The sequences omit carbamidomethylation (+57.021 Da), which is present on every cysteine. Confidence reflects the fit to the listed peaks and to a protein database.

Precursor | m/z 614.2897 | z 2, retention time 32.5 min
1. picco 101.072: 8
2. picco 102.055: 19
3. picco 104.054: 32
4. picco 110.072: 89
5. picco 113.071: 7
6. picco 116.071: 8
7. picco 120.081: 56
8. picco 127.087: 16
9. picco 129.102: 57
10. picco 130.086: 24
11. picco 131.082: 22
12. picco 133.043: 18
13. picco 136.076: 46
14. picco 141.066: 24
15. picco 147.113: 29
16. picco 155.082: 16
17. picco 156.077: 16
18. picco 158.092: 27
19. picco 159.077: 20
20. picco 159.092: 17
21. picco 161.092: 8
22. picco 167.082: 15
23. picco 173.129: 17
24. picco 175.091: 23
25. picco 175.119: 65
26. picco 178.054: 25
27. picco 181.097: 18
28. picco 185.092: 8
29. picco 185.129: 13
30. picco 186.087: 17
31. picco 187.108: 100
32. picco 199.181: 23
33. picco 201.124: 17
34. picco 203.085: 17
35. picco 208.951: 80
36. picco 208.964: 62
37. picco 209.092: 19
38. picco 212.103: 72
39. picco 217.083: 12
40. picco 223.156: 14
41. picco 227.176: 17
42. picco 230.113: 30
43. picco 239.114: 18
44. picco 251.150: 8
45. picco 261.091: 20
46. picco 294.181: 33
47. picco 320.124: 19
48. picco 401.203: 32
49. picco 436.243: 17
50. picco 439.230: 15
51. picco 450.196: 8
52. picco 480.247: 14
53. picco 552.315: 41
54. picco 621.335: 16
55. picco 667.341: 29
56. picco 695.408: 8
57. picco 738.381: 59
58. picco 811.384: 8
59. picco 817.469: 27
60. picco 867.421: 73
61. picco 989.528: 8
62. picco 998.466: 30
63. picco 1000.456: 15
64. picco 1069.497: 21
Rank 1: ASAMEADITYR (high, 99%)
Modifications: none; Theoretical neutral mass: 1226.5601 Da; Error: +3.8 ppm; Explained intensity: 38%; Bond coverage: 8 of 10; Neutral mass: 1226.565 Da; Residues whose order the peaks leave open: A1-S2, T9-Y10
Peak identities: 175.119 y1, 439.230 y3, 552.315 y4, 667.341 y5, 738.381 y6, 867.421 y7, 998.466 y8, 1069.497 y9, 159.077 b2, 230.113 b3, 158.092 y1-NH3, 141.066 b2-H2O, 212.103 b3-H2O, 131.082 a2, 401.203 int(ADIT), 102.055 imm(E), 104.054 imm(M), 136.076 imm(Y)

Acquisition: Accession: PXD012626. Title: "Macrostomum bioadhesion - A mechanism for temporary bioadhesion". Species of origin: Macrostomum lignano. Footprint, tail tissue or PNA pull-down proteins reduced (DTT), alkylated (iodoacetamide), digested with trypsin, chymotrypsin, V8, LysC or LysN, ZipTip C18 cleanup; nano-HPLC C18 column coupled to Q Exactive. Sample details: strain: DV1; material: tail tissue; extract: deglycosylated. The proteins were cleaved with trypsin. Spectra from Q Exactive, fragmentation method HCD.